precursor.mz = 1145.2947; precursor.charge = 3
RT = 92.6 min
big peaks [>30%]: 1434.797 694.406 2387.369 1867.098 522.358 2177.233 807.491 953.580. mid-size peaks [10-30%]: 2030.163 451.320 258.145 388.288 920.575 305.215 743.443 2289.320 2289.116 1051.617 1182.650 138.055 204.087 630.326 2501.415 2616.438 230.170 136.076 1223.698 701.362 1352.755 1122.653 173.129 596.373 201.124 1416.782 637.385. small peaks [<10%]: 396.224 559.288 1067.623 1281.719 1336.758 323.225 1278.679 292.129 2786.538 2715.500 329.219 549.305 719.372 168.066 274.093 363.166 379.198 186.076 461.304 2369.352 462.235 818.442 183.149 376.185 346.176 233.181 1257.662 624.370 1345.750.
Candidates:
1) SLGVGYAAVDNPIFYK[+304.2071]PNTAMLLGDAK[+304.2071]: 0.99
Modifications: a TMTpro tag on K16 and a TMTpro tag on K27 | Elemental formula: C145[13C]14H251N33[15N]4O44S | Calculated monoisotopic mass: 3432.8612 Da | Precursor mass error: +0.3 ppm | Matched intensity: 75% | Bond coverage: 20 of 26 | From protein: proton-translocating NAD(P)(+) transhydrogenase (Nnt, A0A8I6A0P0) | Observed mass: 3432.862 Da
Annotated peaks: Y immonium 136.076; a2 173.129; b2 201.124; b3 258.145; int GYA 292.129; whole tag 305.215; int GYAA 363.166; b5-H2O 396.224; y1 451.320; y2 522.358; b6-H2O 559.288; int YK[+304.2071] 596.373; b7-H2O 630.326; y3 637.385; y4 694.406; b8-H2O 701.362; b8 719.372; int FYK[+304.2071] 743.443; y5 807.491; b9 818.442; y6 920.575; int PIFYK[+304.2071] 953.580; y7 1051.617; y8 1122.653; y9 1223.698; y11-H2O 1416.782; y11 1434.797; y12 1867.098; y13 2030.163; y14 2177.233; y16-H2O 2369.352; y16 2387.369; y17 2501.415; y18 2616.438; y19 2715.500; y20 2786.538

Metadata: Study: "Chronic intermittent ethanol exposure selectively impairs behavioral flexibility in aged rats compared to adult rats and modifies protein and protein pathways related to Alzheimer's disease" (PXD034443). The material is from Rattus norvegicus. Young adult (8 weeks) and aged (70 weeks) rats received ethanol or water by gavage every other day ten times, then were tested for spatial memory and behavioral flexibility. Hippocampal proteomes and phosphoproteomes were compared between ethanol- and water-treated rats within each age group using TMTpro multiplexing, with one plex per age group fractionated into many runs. Enzyme: trypsin. Instrument for these spectra: Q Exactive HF.